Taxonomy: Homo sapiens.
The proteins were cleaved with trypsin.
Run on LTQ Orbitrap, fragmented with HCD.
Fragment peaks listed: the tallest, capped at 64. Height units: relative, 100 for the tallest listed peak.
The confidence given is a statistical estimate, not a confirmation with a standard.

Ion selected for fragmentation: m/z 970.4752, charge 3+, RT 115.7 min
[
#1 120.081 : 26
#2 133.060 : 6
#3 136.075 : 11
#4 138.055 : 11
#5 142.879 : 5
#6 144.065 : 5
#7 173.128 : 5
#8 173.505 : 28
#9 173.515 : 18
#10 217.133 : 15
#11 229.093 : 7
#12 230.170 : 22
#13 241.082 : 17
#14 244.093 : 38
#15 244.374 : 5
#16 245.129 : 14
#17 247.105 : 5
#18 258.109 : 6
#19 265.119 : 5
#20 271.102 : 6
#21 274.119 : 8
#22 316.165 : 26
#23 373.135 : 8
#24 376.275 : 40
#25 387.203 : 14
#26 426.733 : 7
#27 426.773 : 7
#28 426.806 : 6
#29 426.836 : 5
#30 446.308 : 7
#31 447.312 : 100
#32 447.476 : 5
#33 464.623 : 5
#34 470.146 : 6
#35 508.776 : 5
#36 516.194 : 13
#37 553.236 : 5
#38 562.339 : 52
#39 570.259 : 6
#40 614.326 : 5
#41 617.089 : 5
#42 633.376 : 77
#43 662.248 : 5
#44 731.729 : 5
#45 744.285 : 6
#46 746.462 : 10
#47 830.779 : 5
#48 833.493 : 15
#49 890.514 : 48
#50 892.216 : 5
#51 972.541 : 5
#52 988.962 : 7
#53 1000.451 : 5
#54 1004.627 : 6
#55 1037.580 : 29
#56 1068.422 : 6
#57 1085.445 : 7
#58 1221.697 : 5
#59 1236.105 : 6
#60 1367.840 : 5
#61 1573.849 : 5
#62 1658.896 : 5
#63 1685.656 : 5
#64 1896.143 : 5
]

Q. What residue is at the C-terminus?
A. Lysine, K.

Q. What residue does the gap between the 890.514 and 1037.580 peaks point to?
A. The difference is 147.066, which corresponds to phenylalanine (F), residue mass 147.068.

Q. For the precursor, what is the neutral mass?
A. In daltons, 2908.404, from (m/z − 1.00728) × 3.

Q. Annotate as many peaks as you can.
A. 120.081: immonium F, 144.065: b1, 217.133: internal-PF-CO, 229.093: internal-NN, 230.170: whole tag, 241.082: b2-H2O, 244.093: internal-DQ, 245.129: internal-PF, 258.109: internal-QE, 316.165: internal-PFA, 373.135: internal-DQE, 376.275: y1, 387.203: internal-PFAA, 447.312: y2, 516.194: b4, 562.339: y3, 633.376: y4, 744.285: b6, 746.462: y5, 833.493: y6, 890.514: y7, 1037.580: y8, 1068.422: b9-NH3, 1085.445: b9, 1221.697: y10

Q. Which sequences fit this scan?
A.
  [+42.0106]-TDQENNNNISSNPFAALFGSLADAK[+229.1629] (0.99)

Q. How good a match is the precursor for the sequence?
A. The deviation from the calculated m/z of 970.4753 is -0.1 ppm.

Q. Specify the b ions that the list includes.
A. b1, b4, b6 and b9.

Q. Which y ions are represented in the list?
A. y1, y2, y3, y4, y5, y6, y7, y8 and y10.

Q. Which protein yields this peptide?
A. Ubiquitin conjugation factor E4 A (UBE4A, Q14139), residues 2 to 26.